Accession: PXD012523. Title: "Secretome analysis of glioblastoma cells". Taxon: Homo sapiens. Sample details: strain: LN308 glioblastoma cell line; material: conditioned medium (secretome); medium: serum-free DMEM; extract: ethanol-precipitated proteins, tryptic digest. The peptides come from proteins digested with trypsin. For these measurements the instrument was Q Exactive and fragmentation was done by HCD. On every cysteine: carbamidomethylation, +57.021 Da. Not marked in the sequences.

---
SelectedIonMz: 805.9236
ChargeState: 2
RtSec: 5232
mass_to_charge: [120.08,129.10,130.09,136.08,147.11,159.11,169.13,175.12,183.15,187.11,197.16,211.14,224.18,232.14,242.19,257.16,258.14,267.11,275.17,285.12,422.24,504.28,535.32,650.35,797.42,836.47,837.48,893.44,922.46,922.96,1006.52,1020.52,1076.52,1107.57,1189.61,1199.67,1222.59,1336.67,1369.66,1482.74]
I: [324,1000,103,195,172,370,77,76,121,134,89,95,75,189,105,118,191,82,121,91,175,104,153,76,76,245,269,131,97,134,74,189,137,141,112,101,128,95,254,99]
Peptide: KLFDTLNEDLFQK
Confidence in the match: 99%
Next best: none close
Mods: none; Chemical formula: C74H115N17O23; Mass error: -1.6 ppm; Protein match: Heat shock 70 kDa protein 13 (HSPA13, P48723); Measured neutral mass: 1609.833 Da; Stretches of unproven order: N7-E8
Marked peaks: 129.10 [y1-H2O]; 120.08 [imm. F]; 1369.66 [y11]; 258.14 [y2-NH3]; 422.24 [y3]; 147.11 [y1]; 535.32 [y4]; 1107.57 [y9]; 1076.52 [b9]; 893.44 [y7]; 1222.59 [y10]; 275.17 [y2]; 257.16 [y2-H2O]; 1189.61 [b10]; 242.19 [b2]; 504.28 [b4]; 130.09 [y1-NH3]; 1482.74 [y12]; 1336.67 [b11]; 650.35 [y5]; 224.18 [b2-H2O]; 1006.52 [y8]